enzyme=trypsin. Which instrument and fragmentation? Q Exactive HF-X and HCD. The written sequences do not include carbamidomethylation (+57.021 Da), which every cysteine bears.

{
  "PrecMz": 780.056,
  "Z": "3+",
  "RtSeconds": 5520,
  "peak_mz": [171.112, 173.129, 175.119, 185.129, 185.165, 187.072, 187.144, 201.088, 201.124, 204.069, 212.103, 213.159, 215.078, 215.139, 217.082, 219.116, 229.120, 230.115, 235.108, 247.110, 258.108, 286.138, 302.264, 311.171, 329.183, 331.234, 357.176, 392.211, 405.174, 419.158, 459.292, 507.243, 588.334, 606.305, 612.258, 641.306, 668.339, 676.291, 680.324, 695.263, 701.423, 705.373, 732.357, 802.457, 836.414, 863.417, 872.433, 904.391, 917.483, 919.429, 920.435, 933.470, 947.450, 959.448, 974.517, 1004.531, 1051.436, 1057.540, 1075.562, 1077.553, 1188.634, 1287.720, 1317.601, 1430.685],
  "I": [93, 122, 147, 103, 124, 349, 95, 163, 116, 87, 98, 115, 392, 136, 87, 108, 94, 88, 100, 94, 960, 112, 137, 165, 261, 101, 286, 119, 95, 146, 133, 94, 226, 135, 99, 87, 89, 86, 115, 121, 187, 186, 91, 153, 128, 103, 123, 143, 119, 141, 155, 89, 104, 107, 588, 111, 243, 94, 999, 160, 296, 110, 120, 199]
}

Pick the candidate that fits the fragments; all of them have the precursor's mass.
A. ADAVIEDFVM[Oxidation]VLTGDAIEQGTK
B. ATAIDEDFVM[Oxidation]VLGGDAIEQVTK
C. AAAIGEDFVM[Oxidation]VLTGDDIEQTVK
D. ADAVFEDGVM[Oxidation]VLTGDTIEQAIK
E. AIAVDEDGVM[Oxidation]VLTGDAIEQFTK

D: ADAVFEDGVM[Oxidation]VLTGDTIEQAIK. b and y ions with a match: 3 for A, 0 for B, 1 for C, 15 for D and 1 for E.

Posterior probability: 99%
Assignments:
ion	m/z
y3	331.234
y4	459.292
y5	588.334
y6	701.423
y7	802.457
y8	917.483
y9	974.517
y10	1075.562
y11	1188.634
y12	1287.720
b2	187.072
b3	258.108
b4	357.176
b9	904.391
b10	1051.436
y10-H2O	1057.540
a3	230.115
a4	329.183
AV internal	171.112
AI internal	185.129
VL-CO internal	185.165
LT-CO internal	187.144
VL internal	213.159
LT internal	215.139
DT internal	217.082
VM[Oxidation]-CO internal	219.116
VM[Oxidation] internal	247.110
DAV internal	286.138
DGVM[Oxidation] internal	419.158